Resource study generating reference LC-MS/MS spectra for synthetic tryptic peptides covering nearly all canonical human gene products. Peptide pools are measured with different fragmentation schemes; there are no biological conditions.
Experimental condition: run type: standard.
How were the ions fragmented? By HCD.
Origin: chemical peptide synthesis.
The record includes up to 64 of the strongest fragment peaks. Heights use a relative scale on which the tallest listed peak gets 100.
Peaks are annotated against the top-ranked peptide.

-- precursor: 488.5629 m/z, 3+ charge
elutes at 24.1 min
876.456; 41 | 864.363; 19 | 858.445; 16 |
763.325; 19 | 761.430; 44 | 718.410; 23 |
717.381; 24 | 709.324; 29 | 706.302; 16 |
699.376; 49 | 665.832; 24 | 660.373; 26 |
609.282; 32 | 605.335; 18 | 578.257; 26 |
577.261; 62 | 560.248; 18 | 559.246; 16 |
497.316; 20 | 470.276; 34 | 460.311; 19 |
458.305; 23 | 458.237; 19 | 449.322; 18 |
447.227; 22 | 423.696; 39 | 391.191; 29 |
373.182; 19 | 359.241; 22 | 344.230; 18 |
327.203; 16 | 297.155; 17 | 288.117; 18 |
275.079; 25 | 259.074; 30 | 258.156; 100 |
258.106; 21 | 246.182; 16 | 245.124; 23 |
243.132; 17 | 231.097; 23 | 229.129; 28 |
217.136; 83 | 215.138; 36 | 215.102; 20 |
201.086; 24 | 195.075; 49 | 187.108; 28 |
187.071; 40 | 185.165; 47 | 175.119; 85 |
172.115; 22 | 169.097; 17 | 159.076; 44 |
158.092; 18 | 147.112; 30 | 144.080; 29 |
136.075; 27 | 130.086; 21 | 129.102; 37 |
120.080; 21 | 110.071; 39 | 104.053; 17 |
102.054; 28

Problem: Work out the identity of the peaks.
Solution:
175.119 → y(1) +R
391.191 → y(3) +DT
577.261 → y(5) +GE
706.302 → y(6) +E
763.325 → y(7) +G
864.363 → y(8) +T
327.203 → b(3) +LVN
158.092 → y(1)-NH3
258.156 → y(2)-H2O
373.182 → y(3)-H2O
559.246 → y(5)-H2O
560.248 → y(10)-H2O(2+)
185.165 → a(2)
288.117 → internal-TGE
102.054 → immonium E

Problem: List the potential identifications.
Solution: LVNC[Carbamidomethyl]LTGEGEDTR
Match probability: 99%

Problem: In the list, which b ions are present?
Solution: b3.

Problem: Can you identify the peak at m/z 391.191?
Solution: The annotation at m/z 391.191 is y(3), which stands for the last 3 residues (DTR), charge 1+.

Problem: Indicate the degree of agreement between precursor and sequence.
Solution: Computed m/z 488.5647, giving -3.6 ppm error.